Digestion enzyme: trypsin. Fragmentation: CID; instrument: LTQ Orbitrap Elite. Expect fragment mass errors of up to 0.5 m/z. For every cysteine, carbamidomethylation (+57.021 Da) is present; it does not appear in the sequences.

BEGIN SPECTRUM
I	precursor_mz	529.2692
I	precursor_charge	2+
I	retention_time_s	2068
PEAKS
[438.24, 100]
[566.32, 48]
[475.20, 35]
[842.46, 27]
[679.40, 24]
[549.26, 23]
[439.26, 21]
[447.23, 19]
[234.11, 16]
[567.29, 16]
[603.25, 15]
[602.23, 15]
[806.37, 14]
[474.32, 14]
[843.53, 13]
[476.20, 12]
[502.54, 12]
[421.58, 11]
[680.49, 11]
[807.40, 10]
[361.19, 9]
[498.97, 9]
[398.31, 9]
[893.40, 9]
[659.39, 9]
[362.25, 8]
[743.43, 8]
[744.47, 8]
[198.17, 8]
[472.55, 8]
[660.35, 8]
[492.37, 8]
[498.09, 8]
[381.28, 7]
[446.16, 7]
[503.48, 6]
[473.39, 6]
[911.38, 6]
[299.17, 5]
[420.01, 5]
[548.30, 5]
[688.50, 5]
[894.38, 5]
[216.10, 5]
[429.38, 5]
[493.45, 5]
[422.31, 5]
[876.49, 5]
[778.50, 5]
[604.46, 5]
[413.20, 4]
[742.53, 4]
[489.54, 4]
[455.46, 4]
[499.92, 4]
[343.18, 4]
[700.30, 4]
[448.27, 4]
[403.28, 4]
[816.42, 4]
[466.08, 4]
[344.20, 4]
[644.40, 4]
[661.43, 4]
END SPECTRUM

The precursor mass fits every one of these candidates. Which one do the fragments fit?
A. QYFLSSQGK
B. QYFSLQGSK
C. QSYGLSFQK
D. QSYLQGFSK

Choice D, QSYLQGFSK.

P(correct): 99%
What each peak is: y2 = 234.11 | y3 = 381.28 | y4 = 438.24 | y5 = 566.32 | y6 = 679.40 | y7 = 842.46 | b4 = 492.37 | y5-H2O = 548.30 | y5-NH3 = 549.26 | b2-H2O = 198.17 | b3-H2O = 361.19 | b4-H2O = 474.32 | b4-NH3 = 475.20 | b5-H2O = 602.23 | b5-NH3 = 603.25 | b6-H2O = 659.39 | b7-H2O = 806.37 | b8-H2O = 893.40 | y4 M+1 = 439.26 | b4-NH3 M+1 = 476.20 | y5 M+1 = 567.29 | y6 M+1 = 680.49 | y7 M+1 = 843.53